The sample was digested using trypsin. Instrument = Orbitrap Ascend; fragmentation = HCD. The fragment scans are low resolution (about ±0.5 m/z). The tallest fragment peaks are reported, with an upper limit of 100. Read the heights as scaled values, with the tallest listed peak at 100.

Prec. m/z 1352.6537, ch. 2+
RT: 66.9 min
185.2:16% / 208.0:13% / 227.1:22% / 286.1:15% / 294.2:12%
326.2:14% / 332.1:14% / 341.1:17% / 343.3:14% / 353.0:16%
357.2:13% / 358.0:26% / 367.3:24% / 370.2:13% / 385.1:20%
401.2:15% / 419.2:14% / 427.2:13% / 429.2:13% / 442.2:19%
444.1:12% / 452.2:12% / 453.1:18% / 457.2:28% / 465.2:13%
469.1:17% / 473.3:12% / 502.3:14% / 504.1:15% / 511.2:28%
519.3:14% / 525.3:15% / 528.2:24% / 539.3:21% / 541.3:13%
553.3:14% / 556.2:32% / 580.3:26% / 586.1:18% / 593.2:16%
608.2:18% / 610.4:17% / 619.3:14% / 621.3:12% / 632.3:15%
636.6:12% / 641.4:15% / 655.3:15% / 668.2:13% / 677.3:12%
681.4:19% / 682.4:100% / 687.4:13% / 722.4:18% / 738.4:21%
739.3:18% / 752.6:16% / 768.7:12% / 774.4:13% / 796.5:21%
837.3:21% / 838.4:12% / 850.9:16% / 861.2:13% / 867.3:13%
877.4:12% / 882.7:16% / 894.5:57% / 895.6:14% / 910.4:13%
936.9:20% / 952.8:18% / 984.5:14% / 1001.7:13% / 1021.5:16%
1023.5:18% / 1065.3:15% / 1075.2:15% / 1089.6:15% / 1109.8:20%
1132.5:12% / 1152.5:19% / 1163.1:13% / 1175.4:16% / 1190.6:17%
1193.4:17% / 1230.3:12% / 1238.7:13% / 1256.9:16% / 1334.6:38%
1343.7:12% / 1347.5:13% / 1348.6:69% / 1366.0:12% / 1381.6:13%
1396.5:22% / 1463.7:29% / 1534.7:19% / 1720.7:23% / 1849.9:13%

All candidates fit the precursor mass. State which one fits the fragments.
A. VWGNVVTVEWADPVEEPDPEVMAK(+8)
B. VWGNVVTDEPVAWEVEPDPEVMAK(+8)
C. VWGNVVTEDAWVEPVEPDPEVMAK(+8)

Option A.

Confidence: almost certain
Fragment annotation: b2 = 286.1, b3 = 343.3, y3 = 357.2, a4 = 429.2, b4 = 457.2, a5 = 528.2, b5-NH3 = 539.3, b5 = 556.2, b6 = 655.3, y6 = 682.4, b7-H2O = 738.4, b8-H2O = 837.3, y15++ = 861.2, y8-NH3 = 877.4, y8 = 894.5, y8 iso1 = 895.6, b9 = 984.5, y9 = 1023.5, y19++ = 1075.2, y10 = 1152.5, precursor-H2O++ = 1343.7, y12 = 1348.6, y13 = 1463.7, y14 = 1534.7, y15 = 1720.7, y16 = 1849.9